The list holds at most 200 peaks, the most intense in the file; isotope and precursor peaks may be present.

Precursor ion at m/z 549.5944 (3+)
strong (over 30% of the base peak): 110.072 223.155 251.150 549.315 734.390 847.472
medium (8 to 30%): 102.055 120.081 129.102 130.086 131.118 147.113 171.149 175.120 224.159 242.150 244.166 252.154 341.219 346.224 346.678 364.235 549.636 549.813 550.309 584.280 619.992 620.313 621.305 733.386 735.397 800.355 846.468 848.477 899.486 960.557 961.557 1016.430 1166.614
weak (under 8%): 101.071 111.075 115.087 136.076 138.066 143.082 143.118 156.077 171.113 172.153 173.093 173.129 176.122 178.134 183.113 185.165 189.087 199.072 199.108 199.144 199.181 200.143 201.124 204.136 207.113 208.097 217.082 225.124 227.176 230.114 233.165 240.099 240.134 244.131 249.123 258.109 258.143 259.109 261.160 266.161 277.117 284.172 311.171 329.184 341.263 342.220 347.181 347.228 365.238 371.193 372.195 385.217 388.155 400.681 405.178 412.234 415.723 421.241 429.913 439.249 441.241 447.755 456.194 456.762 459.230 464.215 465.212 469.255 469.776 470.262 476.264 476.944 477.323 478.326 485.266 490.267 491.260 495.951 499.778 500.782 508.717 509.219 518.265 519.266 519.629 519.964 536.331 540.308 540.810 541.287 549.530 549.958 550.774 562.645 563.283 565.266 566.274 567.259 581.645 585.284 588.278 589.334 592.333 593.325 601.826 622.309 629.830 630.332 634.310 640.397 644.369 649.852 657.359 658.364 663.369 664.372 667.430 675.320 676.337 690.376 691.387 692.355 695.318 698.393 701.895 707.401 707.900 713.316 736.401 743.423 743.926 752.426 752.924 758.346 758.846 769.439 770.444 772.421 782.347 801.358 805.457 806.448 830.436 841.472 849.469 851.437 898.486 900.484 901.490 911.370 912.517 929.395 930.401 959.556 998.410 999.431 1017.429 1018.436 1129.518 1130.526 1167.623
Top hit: IQEFLSESEN[+0.9840]GQHK (99%)
Calculated mass: 1645.7584 Da
Error: +1.8 ppm
Matched intensity: 22%
Bond coverage: 12 of 13
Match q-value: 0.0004
From protein: Nesprin-1 (Syne1, Q6ZWR6)
Protein positions: 3105-3118
Observed mass: 1645.761 Da
Order taken from the database: I1-Q2
Fragment ions: 101.07 is imm. Q | 102.06 is imm. E | 110.07 is imm. H | 111.08 is imm. H isotope | 120.08 is imm. F | 129.10 is y1-H2O | 130.09 is y1-NH3 | 147.11 is y1 | 225.12 is b2-NH3 | 242.15 is b2 | 266.16 is y2-H2O | 284.17 is y2 | 371.19 is b3 | 400.68 is y7^2 | 405.18 is internal QEF | 412.23 is y3 | 456.19 is y8-H2O^2 | 465.21 is y8^2 | 469.26 is y4 | 470.26 is y4 isotope | 490.27 is a4 | 508.72 is y9^2 | 509.22 is y9^2 isotope | 518.27 is b4 | 519.27 is b4 isotope | 565.27 is y10^2 | 567.26 is y5-NH3 | 584.28 is y5 | 585.28 is y5 isotope | 695.32 is y6-H2O | 713.32 is y6 | 758.35 is y13-H2O^2 | 758.85 is y13-NH3^2 | 782.35 is y7-H2O | 800.36 is y7 | 801.36 is y7 isotope | 911.37 is y8-H2O | 929.40 is y8 | 930.40 is y8 isotope | 998.41 is y9-H2O | 1016.43 is y9 | 1017.43 is y9 isotope | 1018.44 is y9 2nd isotope | 1129.52 is y10 | 1130.53 is y10 isotope

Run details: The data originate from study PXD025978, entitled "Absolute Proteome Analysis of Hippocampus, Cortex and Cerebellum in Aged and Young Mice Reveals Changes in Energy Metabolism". Biological source: Mus musculus. Enzyme used for proteolysis: trypsin. Fragmentation was carried out by HCD, with Q Exactive HF as the instrument.